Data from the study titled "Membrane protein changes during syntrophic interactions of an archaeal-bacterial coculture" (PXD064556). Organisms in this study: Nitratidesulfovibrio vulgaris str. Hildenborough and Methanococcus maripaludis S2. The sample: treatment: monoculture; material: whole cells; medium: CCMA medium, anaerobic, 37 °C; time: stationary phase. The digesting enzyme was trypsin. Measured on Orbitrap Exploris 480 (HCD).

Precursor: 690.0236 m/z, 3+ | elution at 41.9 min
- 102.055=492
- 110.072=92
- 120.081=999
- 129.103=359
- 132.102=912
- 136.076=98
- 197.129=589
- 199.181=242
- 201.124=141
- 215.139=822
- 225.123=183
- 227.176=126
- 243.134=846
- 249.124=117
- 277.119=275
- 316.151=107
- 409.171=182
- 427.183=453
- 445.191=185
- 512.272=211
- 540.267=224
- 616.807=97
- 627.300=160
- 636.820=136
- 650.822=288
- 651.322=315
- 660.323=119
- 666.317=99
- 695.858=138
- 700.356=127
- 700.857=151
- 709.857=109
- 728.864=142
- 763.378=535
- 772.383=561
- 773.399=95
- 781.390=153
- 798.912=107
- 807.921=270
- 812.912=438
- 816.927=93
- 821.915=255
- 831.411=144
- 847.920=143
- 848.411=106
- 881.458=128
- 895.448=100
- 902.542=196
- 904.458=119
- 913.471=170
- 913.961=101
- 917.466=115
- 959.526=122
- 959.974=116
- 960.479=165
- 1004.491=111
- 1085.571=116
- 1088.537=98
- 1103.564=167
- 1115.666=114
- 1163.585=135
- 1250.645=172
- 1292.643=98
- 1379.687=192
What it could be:
  ELSDISGFKFGHVGSVFEI, 0.90
PTMs: none
Formula: C96H142N22O29
Mass error: +8.5 ppm
Intensity explained: 59%
Measured neutral mass: 2067.049 Da
Fragment ions: a1 at 102.055; Imm-H at 110.072; Imm-F at 120.081; y1 at 132.102; internal-LS at 201.124; a2 at 215.139; b2-H2O at 225.123; b2 at 243.134; internal-FE-CO at 249.124; internal-FE at 277.119; internal-LSD at 316.151; b4-H2O at 427.183; b4 at 445.191; b5-H2O at 540.267; b6-H2O at 627.300; b12-H2O++ at 650.822; y6 at 651.322; b13-H2O++ at 700.356; b13-NH3++ at 700.857; b14-H2O++ at 728.864; b15-H2O++ at 772.383; b15++ at 781.390; b16-H2O++ at 821.915; b17-H2O++ at 895.448; b17++ at 904.458; y17++ at 913.471; b18-H2O++ at 959.974; b9-NH3 at 960.479; b11-H2O at 1163.585